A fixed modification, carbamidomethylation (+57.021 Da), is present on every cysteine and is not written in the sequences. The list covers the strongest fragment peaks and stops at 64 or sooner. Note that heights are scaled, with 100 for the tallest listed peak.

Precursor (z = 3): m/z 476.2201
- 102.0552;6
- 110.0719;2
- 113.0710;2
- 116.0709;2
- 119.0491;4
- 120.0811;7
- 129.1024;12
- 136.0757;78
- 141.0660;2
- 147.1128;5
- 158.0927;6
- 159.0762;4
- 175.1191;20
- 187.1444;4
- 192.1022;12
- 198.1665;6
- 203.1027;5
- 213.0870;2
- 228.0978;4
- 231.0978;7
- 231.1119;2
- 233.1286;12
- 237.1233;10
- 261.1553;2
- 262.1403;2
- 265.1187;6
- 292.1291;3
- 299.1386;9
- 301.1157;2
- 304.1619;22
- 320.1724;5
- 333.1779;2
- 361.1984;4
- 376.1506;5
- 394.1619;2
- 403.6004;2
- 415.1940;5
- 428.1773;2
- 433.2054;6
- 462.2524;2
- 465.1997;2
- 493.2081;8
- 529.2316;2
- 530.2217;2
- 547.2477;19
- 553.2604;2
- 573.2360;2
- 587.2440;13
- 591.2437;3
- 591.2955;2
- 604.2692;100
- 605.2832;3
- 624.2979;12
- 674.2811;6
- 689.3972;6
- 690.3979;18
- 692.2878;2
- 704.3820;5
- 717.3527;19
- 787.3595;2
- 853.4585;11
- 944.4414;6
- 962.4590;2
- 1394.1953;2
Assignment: YTEASGTLGNEER, probability 0.99
PTMs: none
Share of listed intensity explained: 66%
Cleavages seen: 9 of 12
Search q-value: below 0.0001
Protein match: 14-3-3 protein, putative (G4LUI7)
Observed mass: 1425.638 Da
Stretches of unproven order: Y1-T2, S5-T7
Fragment annotation: y_5 (604.2692), imm Y (136.0757), y_2 (304.1619), y_1 (175.1191), y_4 (547.2477), y_6 (717.3527), y_5-17 (587.2440), a_2 (237.1233), int. TE (231.0978), b_2 (265.1187), y_3 (433.2054), y_1-17 (158.0927), y_9-18 (944.4414), imm E (102.0552), y_3-18 (415.1940), b_3-18 (376.1506), int. TE-28 (203.1027), int. AS (159.0762), b_6-18 (591.2437), b_4 (465.1997), int. AS-18 (141.0660), y_4-17 (530.2217), b_7-18 (692.2878), b_3 (394.1619), y_4-18 (529.2316), y_9 (962.4590), int. TE-18 (213.0870), int. GNE (301.1157)

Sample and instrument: The sample was taken from Schistosoma mansoni. Conditions of this sample: material: esophageal fragment; time: adult, 45 days after mouse infection. The digesting enzyme was trypsin.